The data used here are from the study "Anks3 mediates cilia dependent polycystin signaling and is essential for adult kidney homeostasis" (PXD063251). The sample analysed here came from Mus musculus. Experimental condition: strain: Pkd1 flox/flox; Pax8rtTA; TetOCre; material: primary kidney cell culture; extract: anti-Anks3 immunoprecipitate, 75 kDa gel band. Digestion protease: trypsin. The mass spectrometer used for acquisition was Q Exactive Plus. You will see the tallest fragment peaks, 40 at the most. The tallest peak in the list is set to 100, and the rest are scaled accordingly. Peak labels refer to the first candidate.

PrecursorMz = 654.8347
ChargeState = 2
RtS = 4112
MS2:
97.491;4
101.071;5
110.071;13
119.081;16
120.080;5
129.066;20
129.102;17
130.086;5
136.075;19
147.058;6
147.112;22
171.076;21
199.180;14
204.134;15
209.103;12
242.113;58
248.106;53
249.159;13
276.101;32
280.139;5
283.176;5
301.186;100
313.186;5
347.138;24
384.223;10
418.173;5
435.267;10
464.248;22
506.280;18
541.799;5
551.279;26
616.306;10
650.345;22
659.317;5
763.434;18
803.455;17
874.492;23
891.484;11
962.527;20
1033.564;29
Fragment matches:
y_3 301.186
a_2 248.106
b_2 276.101
y_10 1033.564
y_5 551.279
b_3 347.138
y_6 650.345
y_4 464.248
y_1 147.112
y_9 962.527
immonium Y 136.075
y_7 763.434
y_1-H2O 129.102
y_2 204.134
y_8 891.484
internal AAQL 384.223
b_4 418.173
immonium Q 101.071
y_3-H2O 283.176
internal AQL 313.186
b_6 659.317
y_1-NH3 130.086
Possible sequences: {"TC(pam)AAQLVSYPGK": 0.75}
Neutral mass: 1307.655 Da